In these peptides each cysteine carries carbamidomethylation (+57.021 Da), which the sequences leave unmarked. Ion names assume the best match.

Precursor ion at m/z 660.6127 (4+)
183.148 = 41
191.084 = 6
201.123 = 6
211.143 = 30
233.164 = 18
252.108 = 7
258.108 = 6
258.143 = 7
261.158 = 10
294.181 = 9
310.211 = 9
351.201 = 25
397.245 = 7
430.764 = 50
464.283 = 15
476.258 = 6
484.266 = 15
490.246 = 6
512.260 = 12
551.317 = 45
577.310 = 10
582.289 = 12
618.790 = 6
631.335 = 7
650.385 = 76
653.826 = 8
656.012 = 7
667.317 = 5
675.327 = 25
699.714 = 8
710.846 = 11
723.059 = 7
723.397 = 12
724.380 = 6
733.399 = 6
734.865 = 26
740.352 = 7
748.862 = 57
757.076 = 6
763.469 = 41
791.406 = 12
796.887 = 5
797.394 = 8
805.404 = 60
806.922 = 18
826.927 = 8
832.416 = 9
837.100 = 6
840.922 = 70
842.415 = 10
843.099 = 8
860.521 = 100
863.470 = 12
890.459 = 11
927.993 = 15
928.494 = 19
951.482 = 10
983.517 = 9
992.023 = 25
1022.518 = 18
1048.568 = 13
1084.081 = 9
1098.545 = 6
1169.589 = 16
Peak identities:
183.148  internal PL-CO
201.123  internal SL
211.143  internal PL
233.164  a2
252.108  internal NH
258.143  internal SLG
261.158  b2
294.181  y2
310.211  internal VPL
351.201  y3
397.245  internal PLVS
430.764  y8++
464.283  y4
484.266  a4
512.260  b4
551.317  y5
582.289  b9++
650.385  y6
675.327  b10++
740.352  b11-NH3++
748.862  b11++
763.469  y7
796.887  b12-NH3++
797.394  b12-NH3++ isotope
805.404  b12++
832.416  b13-NH3++
840.922  b13++
860.521  y8
890.459  b14++
Interpretation: FLNHFANYRWFLAVPLVSLGFK
Confidence: 99%
Other candidates: n/a
Mods: none | Chemical formula: C132H187N31O27 | Precursor error: +0.2 ppm | Explained intensity: 69% | Bond coverage: 14 of 21 | Species: Mus musculus | Measured neutral mass: 2638.422 Da | Order taken from the database: F1-L2, N3-H4, F5-R9, F21-K22

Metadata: The sample derives from Mus musculus. Sample details: genotype: wild type. Enzyme used for proteolysis: trypsin. Acquisition details: instrument Q Exactive Plus, fragmentation HCD.